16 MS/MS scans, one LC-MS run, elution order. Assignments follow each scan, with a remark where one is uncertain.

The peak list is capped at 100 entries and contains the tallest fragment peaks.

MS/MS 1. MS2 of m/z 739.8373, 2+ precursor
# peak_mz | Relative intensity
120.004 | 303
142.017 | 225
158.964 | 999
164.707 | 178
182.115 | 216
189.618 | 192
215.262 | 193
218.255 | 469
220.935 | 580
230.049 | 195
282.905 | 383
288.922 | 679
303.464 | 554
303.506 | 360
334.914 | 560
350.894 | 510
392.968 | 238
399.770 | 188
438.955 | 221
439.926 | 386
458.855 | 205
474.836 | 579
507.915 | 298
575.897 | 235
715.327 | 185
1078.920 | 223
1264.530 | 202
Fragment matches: none
Best candidate: no peptide assigned

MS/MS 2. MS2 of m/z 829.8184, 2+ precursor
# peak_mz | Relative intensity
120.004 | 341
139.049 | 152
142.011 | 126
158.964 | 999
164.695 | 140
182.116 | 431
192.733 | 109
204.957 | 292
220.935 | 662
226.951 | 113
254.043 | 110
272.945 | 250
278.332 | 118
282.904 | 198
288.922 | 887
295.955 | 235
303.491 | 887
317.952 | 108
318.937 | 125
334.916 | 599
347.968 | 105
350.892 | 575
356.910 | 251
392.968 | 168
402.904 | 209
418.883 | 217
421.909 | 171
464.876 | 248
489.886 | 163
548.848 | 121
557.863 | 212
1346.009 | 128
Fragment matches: none
Best candidate: unassigned

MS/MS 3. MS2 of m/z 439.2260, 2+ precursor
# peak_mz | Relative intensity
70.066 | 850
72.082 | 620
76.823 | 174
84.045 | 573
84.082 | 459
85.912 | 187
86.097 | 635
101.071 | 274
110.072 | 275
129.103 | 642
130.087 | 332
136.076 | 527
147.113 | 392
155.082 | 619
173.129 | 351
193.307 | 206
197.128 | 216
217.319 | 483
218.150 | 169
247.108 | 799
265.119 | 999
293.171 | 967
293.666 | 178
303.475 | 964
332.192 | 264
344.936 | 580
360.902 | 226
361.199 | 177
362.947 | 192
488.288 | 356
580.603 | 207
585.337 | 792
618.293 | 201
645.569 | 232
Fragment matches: 265.12 -> a2, 293.17 -> y6^2+, 70.07 -> imm P, 585.34 -> y6, 129.10 -> y1-H2O, 72.08 -> imm V, 155.08 -> int PG, 84.05 -> imm E-H2O, 136.08 -> imm Y, 84.08 -> imm K-NH3, 147.11 -> y1, 488.29 -> y5, 130.09 -> y1-NH3, 332.19 -> y3, 218.15 -> y2
Best candidate: EYPGVNAK - fairly confident
PTMs: none
Monoisotopic mass: 876.4341 Da
Residues whose order the peaks leave open: E1-Y2, G4-V5

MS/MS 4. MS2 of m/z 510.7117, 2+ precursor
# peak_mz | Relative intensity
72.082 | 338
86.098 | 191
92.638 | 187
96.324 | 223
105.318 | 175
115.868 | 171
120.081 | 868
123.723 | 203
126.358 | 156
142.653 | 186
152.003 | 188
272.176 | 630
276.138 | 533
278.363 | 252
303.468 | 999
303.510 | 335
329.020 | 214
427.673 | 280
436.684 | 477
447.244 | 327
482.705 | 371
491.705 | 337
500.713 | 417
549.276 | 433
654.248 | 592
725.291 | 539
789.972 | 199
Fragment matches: none
Best candidate: no peptide assigned

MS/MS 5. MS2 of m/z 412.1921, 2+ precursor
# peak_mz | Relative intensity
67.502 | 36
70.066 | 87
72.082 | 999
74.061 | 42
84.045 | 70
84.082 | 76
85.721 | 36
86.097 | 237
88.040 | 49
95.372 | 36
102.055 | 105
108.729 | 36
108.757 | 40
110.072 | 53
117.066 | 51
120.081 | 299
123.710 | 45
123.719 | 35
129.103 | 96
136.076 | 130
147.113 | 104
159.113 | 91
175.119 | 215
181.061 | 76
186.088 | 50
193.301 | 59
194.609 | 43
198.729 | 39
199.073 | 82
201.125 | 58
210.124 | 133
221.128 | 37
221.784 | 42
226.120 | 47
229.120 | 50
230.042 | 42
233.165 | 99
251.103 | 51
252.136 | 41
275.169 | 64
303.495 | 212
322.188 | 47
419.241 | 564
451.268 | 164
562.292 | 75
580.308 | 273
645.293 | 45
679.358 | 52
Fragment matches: none
Best candidate: no peptide assigned

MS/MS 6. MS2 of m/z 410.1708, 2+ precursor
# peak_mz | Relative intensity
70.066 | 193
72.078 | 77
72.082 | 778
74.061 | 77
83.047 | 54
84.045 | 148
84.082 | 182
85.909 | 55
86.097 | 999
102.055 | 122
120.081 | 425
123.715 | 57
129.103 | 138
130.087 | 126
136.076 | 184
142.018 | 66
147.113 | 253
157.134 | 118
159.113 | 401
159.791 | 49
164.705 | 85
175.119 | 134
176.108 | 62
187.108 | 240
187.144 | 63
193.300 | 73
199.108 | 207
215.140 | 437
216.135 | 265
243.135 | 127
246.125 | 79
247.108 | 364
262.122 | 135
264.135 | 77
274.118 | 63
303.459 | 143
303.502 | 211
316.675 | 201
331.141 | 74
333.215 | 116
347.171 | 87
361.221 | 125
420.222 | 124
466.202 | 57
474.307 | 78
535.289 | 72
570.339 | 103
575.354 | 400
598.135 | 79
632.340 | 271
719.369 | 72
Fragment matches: none
Best candidate: unassigned

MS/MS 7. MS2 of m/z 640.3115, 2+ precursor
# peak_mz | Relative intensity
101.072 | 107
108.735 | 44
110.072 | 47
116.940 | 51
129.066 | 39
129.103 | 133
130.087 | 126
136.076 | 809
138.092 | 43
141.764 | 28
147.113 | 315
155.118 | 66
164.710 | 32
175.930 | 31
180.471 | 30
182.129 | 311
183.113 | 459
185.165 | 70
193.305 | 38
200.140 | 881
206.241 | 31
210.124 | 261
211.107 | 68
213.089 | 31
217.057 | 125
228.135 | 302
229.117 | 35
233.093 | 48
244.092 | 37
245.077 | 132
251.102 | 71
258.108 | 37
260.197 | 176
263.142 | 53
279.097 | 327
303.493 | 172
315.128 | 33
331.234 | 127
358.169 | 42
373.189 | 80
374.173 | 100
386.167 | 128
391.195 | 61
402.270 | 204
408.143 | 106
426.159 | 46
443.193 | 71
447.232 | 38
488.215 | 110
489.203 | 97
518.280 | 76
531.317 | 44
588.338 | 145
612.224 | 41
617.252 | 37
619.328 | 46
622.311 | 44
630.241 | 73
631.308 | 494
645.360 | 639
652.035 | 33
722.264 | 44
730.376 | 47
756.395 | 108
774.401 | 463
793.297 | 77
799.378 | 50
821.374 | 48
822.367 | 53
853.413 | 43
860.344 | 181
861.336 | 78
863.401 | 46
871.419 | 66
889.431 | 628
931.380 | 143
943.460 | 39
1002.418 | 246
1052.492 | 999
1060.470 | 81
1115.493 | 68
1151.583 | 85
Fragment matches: 1052.49 -> y10, 200.14 -> a2, 136.08 -> imm Y, 645.36 -> y7, 889.43 -> y9, 631.31 -> prec-H2O^2+, 774.40 -> y8, 279.10 -> int YD, 147.11 -> y1, 228.14 -> b2, 210.12 -> b2-H2O, 1002.42 -> b10-H2O, 402.27 -> y4, 860.34 -> b8-H2O, 260.20 -> y2, 588.34 -> y6, 931.38 -> b9-H2O, 129.10 -> y1-H2O, 245.08 -> int DE, 331.23 -> y3, 130.09 -> y1-NH3, 488.22 -> b4-H2O, 756.40 -> y8-H2O, 101.07 -> a1, 408.14 -> int YDE, 374.17 -> b3-NH3, 489.20 -> b4-NH3, 373.19 -> b3-H2O, 861.34 -> b8-NH3, 251.10 -> int YD-CO, 211.11 -> b2-NH3, 1115.49 -> b11-H2O, 871.42 -> y9-H2O, 391.20 -> b3, 263.14 -> int VY, 531.32 -> y5, 244.09 -> int EGG, 617.25 -> b5-H2O, 258.11 -> int GEA, 315.13 -> int GGEA
Best candidate: QVYDEGGEAAIK - confident
PTMs: none
Monoisotopic mass: 1278.6092 Da
Residues whose order the peaks leave open: Q1-V2

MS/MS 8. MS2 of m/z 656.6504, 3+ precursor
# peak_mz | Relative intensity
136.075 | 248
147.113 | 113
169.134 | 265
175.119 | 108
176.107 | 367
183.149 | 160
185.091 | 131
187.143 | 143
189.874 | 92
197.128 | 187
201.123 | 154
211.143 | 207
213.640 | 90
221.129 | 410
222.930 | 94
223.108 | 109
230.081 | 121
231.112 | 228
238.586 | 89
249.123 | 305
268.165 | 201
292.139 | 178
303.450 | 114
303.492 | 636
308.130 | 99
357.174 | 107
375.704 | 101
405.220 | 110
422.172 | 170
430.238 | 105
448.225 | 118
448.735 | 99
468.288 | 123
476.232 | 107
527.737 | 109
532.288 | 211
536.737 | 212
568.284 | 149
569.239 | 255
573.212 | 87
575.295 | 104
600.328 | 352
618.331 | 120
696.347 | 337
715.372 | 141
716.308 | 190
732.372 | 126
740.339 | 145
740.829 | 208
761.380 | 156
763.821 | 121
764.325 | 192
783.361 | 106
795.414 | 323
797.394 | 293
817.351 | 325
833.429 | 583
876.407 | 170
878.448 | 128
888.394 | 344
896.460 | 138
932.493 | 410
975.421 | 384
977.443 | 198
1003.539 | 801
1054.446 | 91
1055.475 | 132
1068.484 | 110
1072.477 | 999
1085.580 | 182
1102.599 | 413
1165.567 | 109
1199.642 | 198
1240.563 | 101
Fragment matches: 1072.48 -> y9, 975.42 -> y8, 888.39 -> y7, 696.35 -> b6, 817.35 -> y6, 795.41 -> b7, 569.24 -> y4, 136.08 -> imm Y, 536.74 -> y9^2+, 716.31 -> y5, 292.14 -> b3, 422.17 -> y3, 568.28 -> b5, 896.46 -> b8, 878.45 -> b8-H2O, 147.11 -> y1, 405.22 -> b4, 527.74 -> y9-H2O^2+, 357.17 -> int TPSA, 448.74 -> b8^2+, 308.13 -> y2, 1054.45 -> y9-H2O
Best candidate: GPHIYQVTPSATFFNC[+58.0055]K - fairly confident

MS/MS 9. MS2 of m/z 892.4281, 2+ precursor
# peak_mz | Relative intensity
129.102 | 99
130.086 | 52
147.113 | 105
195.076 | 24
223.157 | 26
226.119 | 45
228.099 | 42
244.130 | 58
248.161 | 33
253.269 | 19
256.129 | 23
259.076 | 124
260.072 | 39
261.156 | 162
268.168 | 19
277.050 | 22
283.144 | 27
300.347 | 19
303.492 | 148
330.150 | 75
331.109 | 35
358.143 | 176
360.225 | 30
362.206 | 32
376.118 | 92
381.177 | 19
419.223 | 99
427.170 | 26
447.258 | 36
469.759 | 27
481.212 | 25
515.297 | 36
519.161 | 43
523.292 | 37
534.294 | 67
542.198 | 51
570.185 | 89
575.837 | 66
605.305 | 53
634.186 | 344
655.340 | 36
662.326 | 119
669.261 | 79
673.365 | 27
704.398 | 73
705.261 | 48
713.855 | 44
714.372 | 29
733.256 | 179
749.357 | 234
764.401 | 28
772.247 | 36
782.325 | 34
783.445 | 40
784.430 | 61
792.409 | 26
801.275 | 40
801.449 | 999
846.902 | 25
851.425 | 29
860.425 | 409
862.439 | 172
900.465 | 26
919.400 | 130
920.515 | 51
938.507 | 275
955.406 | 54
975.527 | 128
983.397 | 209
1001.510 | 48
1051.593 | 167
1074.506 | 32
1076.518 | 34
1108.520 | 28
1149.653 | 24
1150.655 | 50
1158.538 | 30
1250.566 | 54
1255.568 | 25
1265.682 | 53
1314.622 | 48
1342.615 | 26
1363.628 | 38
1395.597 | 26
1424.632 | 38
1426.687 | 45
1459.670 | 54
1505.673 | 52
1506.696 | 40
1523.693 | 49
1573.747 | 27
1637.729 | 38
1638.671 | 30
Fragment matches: 801.45 -> y8, 860.43 -> prec-CH4SO^2+, 634.19 -> b5, 938.51 -> y9, 983.40 -> b8, 733.26 -> b6, 358.14 -> b3, 1051.59 -> y10, 261.16 -> y2, 919.40 -> b8-CH4SO, 259.08 -> b2, 147.11 -> y1, 129.10 -> y1-H2O, 376.12 -> int VC[+58.0055]D, 570.19 -> b5-CH4SO, 669.26 -> b6-CH4SO, 330.15 -> a3, 704.40 -> y7, 534.29 -> y5, 575.84 -> y11^2+, 784.43 -> y8-NH3, 244.13 -> y2-NH3, 955.41 -> a8, 1250.57 -> b11, 1265.68 -> y12, 130.09 -> y1-NH3, 1505.67 -> b14-H2O, 1150.66 -> y11, 1523.69 -> b14, 705.26 -> a6, 1426.69 -> y13, 713.86 -> y13^2+, 519.16 -> b4, 783.45 -> y8-H2O, 1424.63 -> b13, 1637.73 -> b15, 447.26 -> y4, 360.23 -> y3, 469.76 -> y9^2+, 1573.75 -> b15-CH4SO, 195.08 -> b2-CH4SO, 277.05 -> int C[+58.0055]D, 268.17 -> int PGL
Best candidate: [-17.0265]-QM[+15.9949]VC[+58.0055]DVLHPGLSSVNK - fairly confident

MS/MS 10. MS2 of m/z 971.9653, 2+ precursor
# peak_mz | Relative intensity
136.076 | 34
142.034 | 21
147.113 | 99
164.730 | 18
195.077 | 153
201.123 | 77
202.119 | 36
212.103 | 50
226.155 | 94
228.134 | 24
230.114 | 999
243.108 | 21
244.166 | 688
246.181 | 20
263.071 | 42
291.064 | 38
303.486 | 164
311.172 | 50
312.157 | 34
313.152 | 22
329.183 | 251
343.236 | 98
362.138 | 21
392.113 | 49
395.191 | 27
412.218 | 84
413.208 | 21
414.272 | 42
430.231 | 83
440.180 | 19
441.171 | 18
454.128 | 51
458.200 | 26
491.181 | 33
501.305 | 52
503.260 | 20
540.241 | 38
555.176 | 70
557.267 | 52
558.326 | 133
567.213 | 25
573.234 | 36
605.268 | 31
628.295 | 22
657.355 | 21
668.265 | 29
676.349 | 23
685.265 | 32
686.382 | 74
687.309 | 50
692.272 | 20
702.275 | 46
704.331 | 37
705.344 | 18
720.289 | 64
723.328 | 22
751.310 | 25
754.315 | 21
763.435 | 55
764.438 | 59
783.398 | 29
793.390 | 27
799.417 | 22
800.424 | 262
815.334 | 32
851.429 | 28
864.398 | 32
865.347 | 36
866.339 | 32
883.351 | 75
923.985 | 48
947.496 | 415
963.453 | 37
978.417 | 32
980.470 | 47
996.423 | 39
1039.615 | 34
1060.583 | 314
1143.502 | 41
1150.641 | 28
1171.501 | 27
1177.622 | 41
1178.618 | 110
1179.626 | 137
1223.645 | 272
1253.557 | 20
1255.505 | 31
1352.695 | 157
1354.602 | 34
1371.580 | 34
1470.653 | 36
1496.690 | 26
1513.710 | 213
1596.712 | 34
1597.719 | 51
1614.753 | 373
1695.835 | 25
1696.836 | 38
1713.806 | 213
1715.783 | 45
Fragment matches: 230.11 -> b2, 244.17 -> y2, 947.50 -> y9, 1614.75 -> y14, 1060.58 -> y10, 1223.65 -> y11, 800.42 -> y8, 329.18 -> b3, 1713.81 -> y15, 1513.71 -> y13, 1352.70 -> y12, 558.33 -> y6, 147.11 -> y1, 343.24 -> y3, 226.16 -> y2-H2O, 412.22 -> b4-H2O, 430.23 -> b4, 201.12 -> int VT, 883.35 -> b7, 686.38 -> y7, 555.18 -> int TC[+58.0055]EY, 720.29 -> b6, 501.31 -> y5, 1597.72 -> y14-NH3, 454.13 -> int C[+58.0055]EY, 212.10 -> b2-H2O, 311.17 -> b3-H2O, 392.11 -> int TC[+58.0055]E, 702.28 -> b6-H2O, 263.07 -> int TC[+58.0055], 414.27 -> y4, 1143.50 -> b9, 291.06 -> int C[+58.0055]E, 963.45 -> prec-NH3^2+, 865.35 -> b7-H2O, 573.23 -> b5-H2O, 202.12 -> a2, 136.08 -> imm Y, 312.16 -> b3-NH3, 491.18 -> int VTC[+58.0055]E, 978.42 -> b8-H2O, 783.40 -> y8-NH3, 1496.69 -> y13-NH3, 567.21 -> int C[+58.0055]EYL, 228.13 -> int QV, 243.11 -> int NQ, 362.14 -> int VTC[+58.0055], 413.21 -> b4-NH3, 503.26 -> int LFNQ
Best candidate: TQVTC[+58.0055]EYLFNQGSAVPK - fairly confident

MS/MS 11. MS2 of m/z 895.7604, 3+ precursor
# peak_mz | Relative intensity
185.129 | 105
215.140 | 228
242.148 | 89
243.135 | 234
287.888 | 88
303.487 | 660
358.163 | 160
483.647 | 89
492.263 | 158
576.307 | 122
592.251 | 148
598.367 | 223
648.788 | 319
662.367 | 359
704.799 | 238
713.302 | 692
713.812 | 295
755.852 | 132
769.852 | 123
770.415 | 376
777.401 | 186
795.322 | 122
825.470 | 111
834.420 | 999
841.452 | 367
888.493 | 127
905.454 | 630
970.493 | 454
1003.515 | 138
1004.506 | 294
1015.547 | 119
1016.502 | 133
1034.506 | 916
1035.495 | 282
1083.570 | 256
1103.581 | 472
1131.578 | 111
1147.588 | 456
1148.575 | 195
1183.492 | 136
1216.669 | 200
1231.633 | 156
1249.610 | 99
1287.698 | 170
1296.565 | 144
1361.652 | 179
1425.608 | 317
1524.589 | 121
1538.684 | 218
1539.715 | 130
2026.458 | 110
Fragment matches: 834.42 -> y8, 1034.51 -> y10, 713.30 -> b12^2+, 905.45 -> y9, 1147.59 -> y11, 970.49 -> y10-CH4SO, 770.42 -> y8-CH4SO, 841.45 -> y9-CH4SO, 662.37 -> y6, 648.79 -> b11^2+, 1425.61 -> b12, 704.80 -> b12-NH3^2+, 243.14 -> b2, 215.14 -> a2, 598.37 -> y6-CH4SO, 1538.68 -> b13, 777.40 -> y7, 358.16 -> int LDE, 492.26 -> y4, 1296.57 -> b11, 1016.50 -> y10-H2O, 769.85 -> b13^2+
Best candidate: IENQQGM[Oxidation]HNLDEIIEAGDGIM[Oxidation]VAR - fairly confident
PTMs: oxidation on M7 and oxidation on M21
Monoisotopic mass: 2684.2534 Da
Residues whose order the peaks leave open: I1-E2, N3-D11, G19-I20, M21-R24
Probable second peptide in the scan: VYELALGGTAVGTGLNTR/2 at m/z 896.49, with 576.31 -> b5, 888.49 -> y9, 1103.58 -> y12, 1216.67 -> y13, 1287.70 -> y14

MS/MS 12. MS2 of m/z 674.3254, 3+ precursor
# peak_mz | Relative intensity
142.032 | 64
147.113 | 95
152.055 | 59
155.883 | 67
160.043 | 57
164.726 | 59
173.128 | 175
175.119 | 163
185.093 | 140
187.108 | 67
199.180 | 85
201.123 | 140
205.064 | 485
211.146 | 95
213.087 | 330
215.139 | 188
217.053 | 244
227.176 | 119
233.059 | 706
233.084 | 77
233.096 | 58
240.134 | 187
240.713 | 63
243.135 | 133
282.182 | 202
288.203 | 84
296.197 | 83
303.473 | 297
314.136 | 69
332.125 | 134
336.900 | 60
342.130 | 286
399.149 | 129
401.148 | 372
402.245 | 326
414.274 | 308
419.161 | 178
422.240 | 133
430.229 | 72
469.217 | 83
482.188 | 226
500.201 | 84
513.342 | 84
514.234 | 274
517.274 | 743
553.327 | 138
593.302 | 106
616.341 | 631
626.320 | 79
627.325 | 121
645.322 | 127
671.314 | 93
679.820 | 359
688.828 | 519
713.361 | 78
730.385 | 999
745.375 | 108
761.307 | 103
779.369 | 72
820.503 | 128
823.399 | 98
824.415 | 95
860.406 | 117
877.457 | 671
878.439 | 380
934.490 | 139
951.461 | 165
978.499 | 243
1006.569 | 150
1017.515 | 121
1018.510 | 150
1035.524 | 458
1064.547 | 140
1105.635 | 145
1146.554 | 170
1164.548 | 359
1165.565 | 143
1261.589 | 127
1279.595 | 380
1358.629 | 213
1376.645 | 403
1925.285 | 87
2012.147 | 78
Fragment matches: 730.39 -> y6, 517.27 -> y4, 233.06 -> b2, 877.46 -> y7, 616.34 -> y5, 688.83 -> y12^2+, 205.06 -> a2, 1035.52 -> y9, 1376.65 -> y12, 1279.60 -> y11, 401.15 -> b4-H2O, 679.82 -> y12-H2O^2+, 213.09 -> int PD, 402.25 -> y3, 342.13 -> int PDE, 514.23 -> b5-H2O, 978.50 -> y8, 1358.63 -> y12-H2O, 419.16 -> b4, 173.13 -> int SI-CO, 1146.55 -> y10-H2O, 175.12 -> y1, 1018.51 -> y9-H2O iso1, 185.09 -> int PD-CO, 201.12 -> int SI, 332.13 -> b3, 399.15 -> int PDEG, 645.32 -> b6, 1261.59 -> y11-H2O, 1017.52 -> y9-H2O, 627.33 -> b6-H2O, 227.18 -> int IL, 745.38 -> y13^2+, 211.15 -> int LP, 199.18 -> int IL-CO, 500.20 -> int PDEGT, 288.20 -> y2, 713.36 -> y6-NH3, 430.23 -> y7-H2O^2+, 187.11 -> int VS
Best candidate: AC[+58.0055]VSILPDEGTFNVDNIR - fairly confident

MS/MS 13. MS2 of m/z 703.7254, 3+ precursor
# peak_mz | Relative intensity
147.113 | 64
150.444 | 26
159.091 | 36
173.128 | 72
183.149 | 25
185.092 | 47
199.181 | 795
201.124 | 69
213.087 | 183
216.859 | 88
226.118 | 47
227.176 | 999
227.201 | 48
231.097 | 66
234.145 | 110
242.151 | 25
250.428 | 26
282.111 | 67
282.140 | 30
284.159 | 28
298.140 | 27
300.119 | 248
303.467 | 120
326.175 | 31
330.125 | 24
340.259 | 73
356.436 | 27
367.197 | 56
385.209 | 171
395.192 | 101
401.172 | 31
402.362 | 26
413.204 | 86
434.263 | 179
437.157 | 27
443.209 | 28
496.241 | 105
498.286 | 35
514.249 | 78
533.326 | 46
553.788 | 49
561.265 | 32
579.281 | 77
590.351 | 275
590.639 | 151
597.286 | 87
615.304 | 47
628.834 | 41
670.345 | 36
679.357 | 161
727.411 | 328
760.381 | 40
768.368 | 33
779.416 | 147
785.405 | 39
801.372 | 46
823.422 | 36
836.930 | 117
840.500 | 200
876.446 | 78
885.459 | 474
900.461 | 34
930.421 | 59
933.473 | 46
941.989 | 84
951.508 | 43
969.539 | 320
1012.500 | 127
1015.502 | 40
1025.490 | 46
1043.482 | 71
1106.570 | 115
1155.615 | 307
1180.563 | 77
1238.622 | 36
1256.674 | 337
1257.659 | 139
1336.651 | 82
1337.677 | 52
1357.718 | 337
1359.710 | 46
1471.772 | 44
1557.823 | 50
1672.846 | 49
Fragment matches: none
Best candidate: not identified

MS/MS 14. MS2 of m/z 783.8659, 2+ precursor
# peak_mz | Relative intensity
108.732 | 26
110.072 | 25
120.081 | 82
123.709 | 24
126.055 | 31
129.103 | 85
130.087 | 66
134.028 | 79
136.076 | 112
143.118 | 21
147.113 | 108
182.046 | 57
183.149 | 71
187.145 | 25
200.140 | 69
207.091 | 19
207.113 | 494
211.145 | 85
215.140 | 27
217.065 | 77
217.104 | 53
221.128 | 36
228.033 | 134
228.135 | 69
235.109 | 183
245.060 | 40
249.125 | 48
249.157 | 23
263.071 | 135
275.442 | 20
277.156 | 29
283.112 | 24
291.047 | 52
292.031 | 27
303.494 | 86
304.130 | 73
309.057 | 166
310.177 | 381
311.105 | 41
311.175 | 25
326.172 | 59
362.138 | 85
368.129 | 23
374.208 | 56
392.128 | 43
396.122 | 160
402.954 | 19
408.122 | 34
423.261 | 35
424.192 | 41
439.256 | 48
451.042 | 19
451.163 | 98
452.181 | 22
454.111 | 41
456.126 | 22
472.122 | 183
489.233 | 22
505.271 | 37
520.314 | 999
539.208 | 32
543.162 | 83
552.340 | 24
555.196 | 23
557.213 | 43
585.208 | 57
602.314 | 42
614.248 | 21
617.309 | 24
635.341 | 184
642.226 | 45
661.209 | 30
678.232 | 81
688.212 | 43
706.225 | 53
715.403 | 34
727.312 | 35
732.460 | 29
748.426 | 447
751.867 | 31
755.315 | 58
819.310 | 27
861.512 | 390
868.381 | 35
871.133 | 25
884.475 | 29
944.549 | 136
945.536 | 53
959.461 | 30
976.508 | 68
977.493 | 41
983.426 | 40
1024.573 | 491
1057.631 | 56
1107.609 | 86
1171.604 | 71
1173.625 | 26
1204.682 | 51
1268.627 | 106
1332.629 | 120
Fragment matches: 520.31 -> y4, 207.11 -> a2, 1024.57 -> y8, 748.43 -> y6, 861.51 -> y7, 310.18 -> y2, 635.34 -> y5, 472.12 -> int C[+58.0055]M[+15.9949]Y, 235.11 -> b2, 309.06 -> int C[+58.0055]M[+15.9949], 396.12 -> b3, 1332.63 -> y10, 136.08 -> imm Y, 147.11 -> y1, 1268.63 -> y10-CH4SO, 1107.61 -> y9-CH4SO, 211.15 -> int PI, 129.10 -> y1-H2O, 543.16 -> b4, 120.08 -> imm F, 678.23 -> a5, 1171.60 -> y9, 183.15 -> int PI-CO, 130.09 -> y1-NH3, 326.17 -> int LDP, 585.21 -> int C[+58.0055]M[+15.9949]YI, 374.21 -> int PIY, 706.23 -> b5, 439.26 -> int ILDP, 642.23 -> b5-CH4SO, 688.21 -> b5-H2O, 311.11 -> int M[+15.9949]Y, 424.19 -> int M[+15.9949]YI, 983.43 -> b8-CH4SO, 423.26 -> y3, 751.87 -> prec-CH4SO^2+, 277.16 -> int YI, 819.31 -> b6, 283.11 -> int M[+15.9949]Y-CO, 368.13 -> a3, 456.13 -> int FC[+58.0055]M[+15.9949], 489.23 -> int DPIY
Best candidate: SFC[+58.0055]M[+15.9949]YILDPIYK - fairly confident

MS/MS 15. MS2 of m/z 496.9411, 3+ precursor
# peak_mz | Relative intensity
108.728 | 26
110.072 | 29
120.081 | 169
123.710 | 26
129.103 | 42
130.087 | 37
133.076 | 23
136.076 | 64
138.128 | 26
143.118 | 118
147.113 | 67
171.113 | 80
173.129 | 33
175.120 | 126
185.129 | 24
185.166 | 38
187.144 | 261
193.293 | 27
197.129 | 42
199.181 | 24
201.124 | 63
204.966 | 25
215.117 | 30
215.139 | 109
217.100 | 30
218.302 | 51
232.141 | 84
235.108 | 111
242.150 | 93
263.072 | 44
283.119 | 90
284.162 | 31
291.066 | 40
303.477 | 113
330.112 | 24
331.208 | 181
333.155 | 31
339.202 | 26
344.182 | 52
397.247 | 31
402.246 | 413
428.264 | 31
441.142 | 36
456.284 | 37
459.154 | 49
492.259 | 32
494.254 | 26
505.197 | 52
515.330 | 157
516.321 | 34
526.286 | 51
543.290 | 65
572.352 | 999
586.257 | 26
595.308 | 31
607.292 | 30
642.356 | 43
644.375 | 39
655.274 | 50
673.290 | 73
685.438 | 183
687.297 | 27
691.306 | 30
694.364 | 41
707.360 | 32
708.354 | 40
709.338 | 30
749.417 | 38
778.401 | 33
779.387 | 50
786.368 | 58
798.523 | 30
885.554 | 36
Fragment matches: 572.35 -> y6, 402.25 -> y4, 187.14 -> a2, 685.44 -> y7, 331.21 -> y3, 515.33 -> y5, 175.12 -> y1, 143.12 -> int IG-CO, 215.14 -> b2, 242.15 -> int GLA, 232.14 -> y2, 171.11 -> int IG, 673.29 -> b6-H2O, 201.12 -> int SL, 786.37 -> b7-H2O, 344.18 -> b3, 505.20 -> b4, 263.07 -> int EC[+58.0055]-CO, 197.13 -> b2-H2O, 291.07 -> int EC[+58.0055], 885.55 -> y9, 173.13 -> int SL-CO, 215.12 -> y2-NH3, 691.31 -> b6, 798.52 -> y8, 586.26 -> b5-H2O, 185.13 -> int LA
Best candidate: TIEC[+58.0055]VSLIGLAVGR - fairly confident

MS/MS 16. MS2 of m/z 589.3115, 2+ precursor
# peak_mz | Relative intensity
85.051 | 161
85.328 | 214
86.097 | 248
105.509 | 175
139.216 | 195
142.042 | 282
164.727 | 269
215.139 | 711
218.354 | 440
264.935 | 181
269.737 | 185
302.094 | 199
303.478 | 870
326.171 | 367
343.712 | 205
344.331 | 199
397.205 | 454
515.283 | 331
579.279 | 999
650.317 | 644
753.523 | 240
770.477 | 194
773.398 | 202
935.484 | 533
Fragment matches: none
Best candidate: unknown

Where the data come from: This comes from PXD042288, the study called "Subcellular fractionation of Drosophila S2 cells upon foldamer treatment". Organism: Drosophila melanogaster. Sample conditions: material: cultured cells; medium: Schneider's Drosophila medium; time: 48 h. The peptides come from proteins digested with trypsin. The peptide ions were fragmented by HCD; the mass spectrometer was Q Exactive HF.